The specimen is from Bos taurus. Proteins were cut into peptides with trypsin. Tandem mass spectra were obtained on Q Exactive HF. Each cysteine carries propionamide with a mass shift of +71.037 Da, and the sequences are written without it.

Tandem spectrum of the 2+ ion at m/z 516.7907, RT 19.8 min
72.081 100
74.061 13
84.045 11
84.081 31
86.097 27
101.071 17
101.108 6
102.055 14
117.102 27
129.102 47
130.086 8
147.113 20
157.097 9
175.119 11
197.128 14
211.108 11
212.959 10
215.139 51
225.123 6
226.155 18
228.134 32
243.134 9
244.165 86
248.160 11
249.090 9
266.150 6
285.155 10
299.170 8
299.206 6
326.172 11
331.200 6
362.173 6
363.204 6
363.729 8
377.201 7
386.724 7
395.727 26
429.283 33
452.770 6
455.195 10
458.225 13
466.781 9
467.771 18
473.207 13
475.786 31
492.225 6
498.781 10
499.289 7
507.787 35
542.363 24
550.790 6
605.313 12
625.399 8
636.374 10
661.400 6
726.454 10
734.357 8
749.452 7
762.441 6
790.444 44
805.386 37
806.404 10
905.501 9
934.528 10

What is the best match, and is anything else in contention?
1. ELTM(+15.99)LGKPK | very strong

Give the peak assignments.
147.11 -> y1 | 244.17 -> y2 | 429.28 -> y4 | 542.36 -> y5 | 790.44 -> y7 | 395.73 -> y7 2+ | 243.13 -> b2 | 129.10 -> y1-H2O | 130.09 -> y1-NH3 | 226.16 -> y2-H2O | 625.40 -> y6-CH4SO | 726.45 -> y7-CH4SO | 363.73 -> y7-CH4SO 2+ | 386.72 -> y7-H2O 2+ | 225.12 -> b2-H2O | 326.17 -> b3-H2O | 473.21 -> b4-H2O | 102.06 -> a1 | 215.14 -> a2 | 507.79 -> precursor-H2O 2+ | 299.21 -> LGK internal | 362.17 -> LTM(+15.99) internal | 74.06 -> T immonium | 84.05 -> E-H2O immonium | 84.08 -> K-NH3 immonium | 86.10 -> L/I immonium | 101.11 -> K immonium
Likely co-fragmented peptide: VQAELDETK, 2+, precursor 516.77. Ions: 228.13 -> b2 | 248.16 -> y2 | 299.17 -> b3 | 377.20 -> y3 | 492.23 -> y4 | 605.31 -> y5 | 734.36 -> y6